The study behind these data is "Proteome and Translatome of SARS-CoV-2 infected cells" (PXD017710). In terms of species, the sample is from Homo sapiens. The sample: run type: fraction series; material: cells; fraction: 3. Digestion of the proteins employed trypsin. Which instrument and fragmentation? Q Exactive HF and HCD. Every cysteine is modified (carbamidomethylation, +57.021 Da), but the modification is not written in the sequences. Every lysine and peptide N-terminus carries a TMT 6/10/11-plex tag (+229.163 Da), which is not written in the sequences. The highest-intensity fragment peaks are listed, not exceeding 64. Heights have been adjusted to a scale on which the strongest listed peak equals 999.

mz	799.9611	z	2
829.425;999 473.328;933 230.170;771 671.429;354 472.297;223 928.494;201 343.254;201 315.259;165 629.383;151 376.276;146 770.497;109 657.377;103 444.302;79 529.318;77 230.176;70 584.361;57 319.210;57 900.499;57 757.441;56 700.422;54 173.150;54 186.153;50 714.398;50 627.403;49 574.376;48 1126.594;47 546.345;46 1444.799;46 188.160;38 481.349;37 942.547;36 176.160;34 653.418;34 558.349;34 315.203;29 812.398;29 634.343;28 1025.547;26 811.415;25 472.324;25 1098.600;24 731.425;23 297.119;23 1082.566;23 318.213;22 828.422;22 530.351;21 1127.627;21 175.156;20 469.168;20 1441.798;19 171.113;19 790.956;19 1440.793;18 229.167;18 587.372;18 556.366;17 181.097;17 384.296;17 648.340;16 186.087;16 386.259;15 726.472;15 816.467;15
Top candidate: LEGQGDVPTPK
Reliability: high
Next best: none
Mods: only the fixed ones
Molecular formula: C65[13C]8H121N15[15N]2O22
Precursor mass error: -0.3 ppm
Bonds covered: 10 of 10
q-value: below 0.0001
Source protein: Protein SGT1 homolog (SUGT1, Q9Y2Z0)
Residues: 257-267
Protein's organism: Homo sapiens
Precursor neutral mass: 1597.908 Da
Residues the ladder does not order: none
Annotated peaks:
186.087: int. GQ
230.170: tag ion
315.259: a1
343.254: b1
376.276: y1
444.302: a2
472.297: b2
473.328: y2
529.318: b3
556.366: y3-H2O
574.376: y3
629.383: a4
653.418: y4-H2O
657.377: b4
671.429: y4
714.398: b5
770.497: y5
790.956: p-H2O 2+
811.415: b6-H2O
812.398: b6-NH3
829.425: b6
900.499: a7
928.494: b7
942.547: y7
1025.547: b8
1098.600: a9
1126.594: b9
1127.627: y9